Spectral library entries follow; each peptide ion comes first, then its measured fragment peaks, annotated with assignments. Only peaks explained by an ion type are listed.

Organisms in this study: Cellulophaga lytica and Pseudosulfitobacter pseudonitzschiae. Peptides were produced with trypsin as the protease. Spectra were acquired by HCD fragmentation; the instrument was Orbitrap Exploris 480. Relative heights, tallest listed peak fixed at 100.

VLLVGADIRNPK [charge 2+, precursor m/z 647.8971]
870.480/100 = y8
213.160/68 = b2
969.550/64 = y9
129.102/57 = y1-H2O
541.820/46 = y10²⁺
326.244/45 = b3
1082.633/43 = y10
185.165/38 = a2
485.276/37 = y9²⁺
627.400/26 = y5
598.365/21 = y11²⁺
147.112/18 = y1
244.165/15 = y2
435.741/10 = y8²⁺
813.461/9 = y7
130.086/8 = y1-NH3
1051.614/7 = b10
Confidence in the match: firm

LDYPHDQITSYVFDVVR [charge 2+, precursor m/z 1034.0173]
838.928/100 = y14²⁺ iso1
838.427/87 = y14²⁺
1085.566/53 = y9
789.902/45 = y13²⁺
920.462/45 = y15²⁺ iso1
1441.743/34 = y12
919.959/32 = y15²⁺
1326.708/23 = y11
1198.643/22 = y10
235.119/21 = internal-PH
136.076/21 = imm. Y
373.256/20 = y3
1025.514/18 = precursor-NH3²⁺
175.119/17 = y1
984.511/16 = y8
741.315/14 = b6
982.466/13 = b8
869.375/12 = b7
1579.771/11 = b13
897.490/11 = y7
350.146/10 = internal-PHD
829.918/10 = y14-NH3²⁺
1578.802/10 = y13
635.357/10 = y5
626.292/10 = b5
829.411/9 = y14-H2O²⁺
591.292/9 = internal-PHDQI
478.203/8 = internal-PHDQ
110.071/8 = imm. H
734.415/8 = y6
392.181/7 = b3
229.119/7 = b2
1309.689/6 = y11-NH3
513.209/6 = internal-DYPH
1025.014/6 = precursor-H2O²⁺
911.448/6 = y15-NH3²⁺
1675.836/6 = y14
207.123/5 = internal-PH-CO
253.093/5 = internal-HD
1083.514/5 = b9
1432.685/4 = b12
488.284/4 = y4
954.472/4 = a8
Confidence in the match: firm

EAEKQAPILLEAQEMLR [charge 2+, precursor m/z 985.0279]
1312.731/100 = y11
1383.770/46 = y12
976.021/39 = precursor-H2O²⁺
657.320/35 = b6
1511.818/24 = y13
568.272/22 = b5-H2O
586.283/18 = b5
639.311/14 = b6-H2O
989.516/13 = y8
820.464/13 = y14²⁺
240.135/12 = internal-EK-H2O
1102.598/11 = y9
747.387/10 = y6
330.130/7 = b3
458.225/6 = b4
1494.780/6 = y13-NH3
457.242/5 = internal-AEKQ
1215.674/5 = y10
258.146/5 = internal-EK
175.119/5 = y1
884.985/5 = y15²⁺
328.199/5 = internal-KQA
201.087/5 = b2
440.213/4 = b4-H2O
980.551/4 = b9
640.302/4 = b6-NH3
629.322/4 = a6
101.071/4 = imm. Q
676.345/4 = y5
867.454/3 = b8
1295.705/3 = y11-NH3
173.092/3 = a2
548.287/3 = y4
920.500/3 = y16²⁺
419.241/2 = y3
1093.621/2 = b10
754.384/2 = b7
261.092/2 = internal-EM
Confidence in the match: firm